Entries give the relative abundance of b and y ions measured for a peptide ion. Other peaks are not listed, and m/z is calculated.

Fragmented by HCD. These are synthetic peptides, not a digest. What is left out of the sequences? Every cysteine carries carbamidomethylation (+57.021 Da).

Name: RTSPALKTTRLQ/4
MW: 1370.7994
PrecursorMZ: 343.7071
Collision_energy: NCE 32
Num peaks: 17
147.076 18 y1
258.156 33 b2
259.158 3 y4++
260.160 4 y2
345.188 87 b3
373.730 15 y6++
416.262 9 y3
430.272 9 y7++
442.241 6 b4
465.790 13 y8++
513.278 7 b5
514.317 5 y9++
517.309 28 y4
618.357 100 y5
746.452 50 y6
859.536 12 y7
930.573 11 y8

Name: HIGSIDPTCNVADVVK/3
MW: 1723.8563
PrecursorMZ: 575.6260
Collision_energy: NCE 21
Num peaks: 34
147.113 14 y1
173.128 3 y3++
246.181 9 y2
251.150 11 b2
312.161 5 b6++
315.695 1 y6++
345.250 3 y3
360.687 13 b7++
372.716 3 y7++
395.204 3 b4
411.211 26 b8++
452.731 27 y8++
460.277 6 y4
491.227 4 b9++
503.255 6 y9++
508.288 11 b5
531.314 49 y5
548.248 9 b10++
551.782 82 y10++
597.782 28 b11++
609.295 7 y11++
623.315 100 b6
630.382 19 y6
633.301 3 b12++
690.814 4 b13++
720.367 5 b7
744.425 41 y7
789.883 2 b15++
821.415 19 b8
904.456 44 y8
981.446 6 b9
1005.503 9 y9
1095.489 5 b10
1102.556 5 y10

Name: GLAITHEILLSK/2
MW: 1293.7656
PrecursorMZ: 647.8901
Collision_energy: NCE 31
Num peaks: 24
147.113 39 y1
171.113 60 b2
234.145 63 y2
242.150 100 b3
347.229 21 y3
355.234 10 b4
420.253 14 y7++
456.282 7 b5
460.313 12 y4
470.777 37 y8++
527.319 29 y9++
562.837 58 y10++
573.397 11 y5
593.341 8 b6
619.379 5 y11++
702.440 20 y6
722.383 23 b7
835.467 21 b8
839.499 36 y7
940.546 69 y8
948.551 31 b9
1053.630 17 y9
1061.635 14 b10
1124.667 12 y10

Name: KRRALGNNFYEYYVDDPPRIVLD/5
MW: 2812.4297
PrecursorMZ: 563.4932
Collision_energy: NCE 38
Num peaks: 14
134.045 48 y1
247.129 19 y2
398.749 6 b7++
405.248 11 y7++
455.770 71 b8++
529.304 38 b9++
610.836 15 b10++
675.357 100 b11++
712.435 13 y6
756.889 34 b12++
809.488 28 y7
838.421 17 b13++
945.468 7 b15++
1002.982 27 b16++

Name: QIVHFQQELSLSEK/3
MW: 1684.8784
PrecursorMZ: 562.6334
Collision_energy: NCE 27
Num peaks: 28
147.113 9 y1
242.150 4 b2
276.155 6 y2
282.155 1 y5++
313.176 1 b5++
338.697 5 y6++
363.187 27 y3
377.206 9 b6++
441.235 4 b7++
467.248 2 y8++
476.271 22 y4
478.277 1 b4
505.756 6 b8++
531.277 2 y9++
563.304 100 y5
604.812 1 y10++
625.346 15 b5
673.341 15 y11++
676.388 68 y6
722.875 33 y12++
753.404 12 b6
779.417 8 y13++
805.430 37 y7
881.463 2 b7
933.489 23 y8
1010.505 2 b8
1061.547 6 y9
1208.616 7 y10

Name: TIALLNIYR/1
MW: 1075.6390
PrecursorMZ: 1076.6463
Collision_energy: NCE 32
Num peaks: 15
175.119 66 y1
215.139 24 b2
286.176 100 b3
338.182 20 y2
399.260 74 b4
451.266 19 y3
512.344 26 b5
565.309 15 y4
626.387 31 b6
678.393 10 y5
739.471 27 b7
791.477 9 y6
862.515 9 y7
902.535 3 b8
975.599 7 y8

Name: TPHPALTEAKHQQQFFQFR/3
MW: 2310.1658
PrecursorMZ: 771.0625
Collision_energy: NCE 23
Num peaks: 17
175.119 6 y1
199.108 6 b2
336.167 37 b3
633.312 26 y9++
720.373 8 b13++
732.878 6 y11++
847.431 5 b8
847.924 8 y13++
872.441 8 y6
904.466 6 y14++
918.468 5 b9
939.984 41 y15++
988.510 100 y16++
1000.500 10 y7
1057.040 19 y17++
1128.558 7 y8
1265.617 6 y9